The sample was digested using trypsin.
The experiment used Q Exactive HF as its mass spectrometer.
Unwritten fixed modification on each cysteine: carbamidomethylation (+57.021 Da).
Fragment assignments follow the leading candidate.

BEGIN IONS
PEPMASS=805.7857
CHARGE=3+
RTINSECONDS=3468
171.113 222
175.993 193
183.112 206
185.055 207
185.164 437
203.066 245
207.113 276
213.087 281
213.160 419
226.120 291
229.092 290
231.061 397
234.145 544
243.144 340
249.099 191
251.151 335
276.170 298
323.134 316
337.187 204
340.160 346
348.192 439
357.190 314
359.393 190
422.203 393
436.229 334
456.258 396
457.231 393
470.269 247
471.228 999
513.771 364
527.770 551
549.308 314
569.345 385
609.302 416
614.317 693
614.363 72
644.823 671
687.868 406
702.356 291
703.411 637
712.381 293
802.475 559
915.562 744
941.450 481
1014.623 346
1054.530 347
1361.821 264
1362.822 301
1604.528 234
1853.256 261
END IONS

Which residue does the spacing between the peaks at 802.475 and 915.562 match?
They sit 113.087 apart, and that matches leucine or isoleucine (L/I) (residue mass 113.084).

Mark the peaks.
234.15  y2
703.41  y6
802.48  y7
915.56  y8
1014.62  y9
1361.82  y12
231.06  b2
941.45  b8
471.23  b8++
1054.53  b9
527.77  b9++
609.30  b10++
644.82  b11++
203.07  a2
348.19  int LYA
357.19  int NNK
436.23  int GLQH
456.26  int VNNK
470.27  int NNKI
1362.82  y12 M+1

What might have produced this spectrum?
#1 DDFKGLQHLYALVLVNNKISK [secure, 99%]